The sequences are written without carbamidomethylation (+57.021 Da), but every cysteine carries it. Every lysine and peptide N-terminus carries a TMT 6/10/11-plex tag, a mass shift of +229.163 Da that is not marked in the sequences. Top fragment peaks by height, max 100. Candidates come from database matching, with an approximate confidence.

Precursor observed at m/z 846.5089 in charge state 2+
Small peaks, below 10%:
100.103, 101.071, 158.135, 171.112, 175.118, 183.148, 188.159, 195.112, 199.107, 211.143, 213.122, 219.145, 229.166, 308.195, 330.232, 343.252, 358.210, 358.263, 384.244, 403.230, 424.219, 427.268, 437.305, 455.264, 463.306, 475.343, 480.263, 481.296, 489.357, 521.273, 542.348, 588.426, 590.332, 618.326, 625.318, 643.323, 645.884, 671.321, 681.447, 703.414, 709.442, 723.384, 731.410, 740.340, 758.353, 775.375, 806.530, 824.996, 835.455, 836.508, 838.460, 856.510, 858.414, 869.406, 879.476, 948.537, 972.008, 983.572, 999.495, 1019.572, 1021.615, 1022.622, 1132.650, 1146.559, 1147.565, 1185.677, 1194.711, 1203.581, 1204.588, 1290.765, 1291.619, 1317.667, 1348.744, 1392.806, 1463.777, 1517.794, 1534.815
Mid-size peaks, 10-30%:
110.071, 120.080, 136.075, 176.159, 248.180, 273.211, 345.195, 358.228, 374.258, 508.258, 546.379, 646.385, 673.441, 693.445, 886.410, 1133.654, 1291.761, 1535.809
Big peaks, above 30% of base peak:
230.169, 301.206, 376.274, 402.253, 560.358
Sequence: ATPPIFYLPSK (0.99)
Mods: only the fixed ones | Formula: C77[13C]8H132N14[15N]2O19 | Theoretical neutral mass: 1691.0064 Da | Precursor error: -1.8 ppm | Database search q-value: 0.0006 | From protein: Pinin (NEMVEDRAFT_v1g232373, A7RWZ2) | Residues the ladder does not order: P3-I5
Matched peaks:
376.274	y1
463.306	y2
560.358	y3
673.441	y4
836.508	y5
983.572	y6
1290.765	y9
645.884	y9++
301.206	b1
402.253	b2
709.442	b5
856.510	b6
1019.572	b7
1132.650	b8
358.263	y1-H2O
542.348	y3-H2O
384.244	b2-H2O
481.296	b3-H2O
273.211	a1
374.258	a2
681.447	a5
171.112	int. TP-CO
183.148	int. PI-CO
195.112	int. PP
199.107	int. TP
211.143	int. PI
308.195	int. PPI
358.210	int. PIF
424.219	int. IFY
455.264	int. PPIF
521.273	int. PIFY
618.326	int. PPIFY
731.410	int. PPIFYL
120.080	F immonium
136.075	Y immonium
230.169	whole tag

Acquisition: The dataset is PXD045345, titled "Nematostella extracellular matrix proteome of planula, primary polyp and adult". This sample is of Nematostella vectensis origin. Sample details: material: decellularized mesoglea (extracellular matrix). For digestion, trypsin was used. Instrument for these spectra: Q Exactive.